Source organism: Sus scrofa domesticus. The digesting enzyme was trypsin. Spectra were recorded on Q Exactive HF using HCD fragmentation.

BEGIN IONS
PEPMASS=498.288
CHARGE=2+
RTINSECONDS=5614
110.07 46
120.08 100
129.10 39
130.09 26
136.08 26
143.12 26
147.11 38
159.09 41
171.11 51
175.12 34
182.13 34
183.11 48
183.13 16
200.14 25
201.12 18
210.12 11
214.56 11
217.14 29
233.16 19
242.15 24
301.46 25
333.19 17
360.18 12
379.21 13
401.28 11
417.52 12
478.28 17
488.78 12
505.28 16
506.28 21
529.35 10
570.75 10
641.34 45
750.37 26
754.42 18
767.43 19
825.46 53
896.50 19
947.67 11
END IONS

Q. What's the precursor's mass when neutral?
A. 994.561 Da, found by subtracting 1.00728 from the m/z and multiplying the difference by 2.

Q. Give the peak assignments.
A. y1 +R 175.12, y4 +GFV 478.28, y5 +Y 641.34, y6 +L 754.42, y7 +A 825.46, y8 +A 896.50, b2 +VA 171.11, b3 +A 242.15, a2 143.12, imm F 120.08, imm Y 136.08

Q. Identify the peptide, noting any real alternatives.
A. VAALYGFVR, 0.99

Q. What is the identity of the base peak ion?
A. Identity of m/z 120.08: imm F - the immonium ion of phenylalanine.

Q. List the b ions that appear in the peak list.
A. b2 and b3.

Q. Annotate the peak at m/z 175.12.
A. The peak at m/z 175.12 belongs to y1, i.e. the last residue (R), charge 1+.